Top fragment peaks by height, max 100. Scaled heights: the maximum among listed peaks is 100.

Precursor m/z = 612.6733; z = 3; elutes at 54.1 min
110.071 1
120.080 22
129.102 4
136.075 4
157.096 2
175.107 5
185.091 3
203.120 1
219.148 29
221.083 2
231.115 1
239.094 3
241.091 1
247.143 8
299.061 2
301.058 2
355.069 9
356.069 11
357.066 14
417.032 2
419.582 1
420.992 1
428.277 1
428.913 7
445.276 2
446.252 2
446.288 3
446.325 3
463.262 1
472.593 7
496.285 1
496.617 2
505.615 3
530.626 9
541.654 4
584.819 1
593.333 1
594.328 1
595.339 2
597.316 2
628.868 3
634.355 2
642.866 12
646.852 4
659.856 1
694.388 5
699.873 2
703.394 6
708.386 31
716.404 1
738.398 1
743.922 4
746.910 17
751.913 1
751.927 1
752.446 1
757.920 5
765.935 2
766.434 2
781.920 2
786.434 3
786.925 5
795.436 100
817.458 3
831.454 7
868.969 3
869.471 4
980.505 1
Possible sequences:
1) VFPSIVGRPRHQGVMVG | 0.99
Calculated mass: 1834.9988 Da; Precursor mass error: -0.4 ppm; Explained intensity: 58%; Backbone bonds with an ion: 10 of 16
Interpreted peaks: y2 at 175.11 | y9 at 980.51 | y11^2 at 597.32 | y12^2 at 646.85 | y13^2 at 703.39 | y14^2 at 746.91 | y15^2 at 795.44 | y15^3 at 530.63 | y16^2 at 868.97 | b2 at 247.14 | b13^2 at 716.40 | b14^2 at 765.94 | b15^2 at 831.45 | y2-H2O at 157.10 | y14-NH3^2 at 738.40 | y15-H2O^2 at 786.43 | y15-NH3^2 at 786.93 | a2 at 219.15 | int(PS) at 185.09 | int(VM-CO) at 203.12 | int(VM) at 231.12 | imm. H at 110.07 | imm. F at 120.08 | b14^2+i at 766.43 | y16^2+i at 869.47

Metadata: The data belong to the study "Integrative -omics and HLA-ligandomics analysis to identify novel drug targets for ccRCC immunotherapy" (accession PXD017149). This one is from Homo sapiens. Conditions of this sample: material: tumor tissue; clinical group: clear cell renal cell carcinoma; extract: HLA class II peptides (Tü39 and L243 immunoprecipitation). There was no protease digestion in this experiment. MS/MS on LTQ Orbitrap, fragmentation by HCD.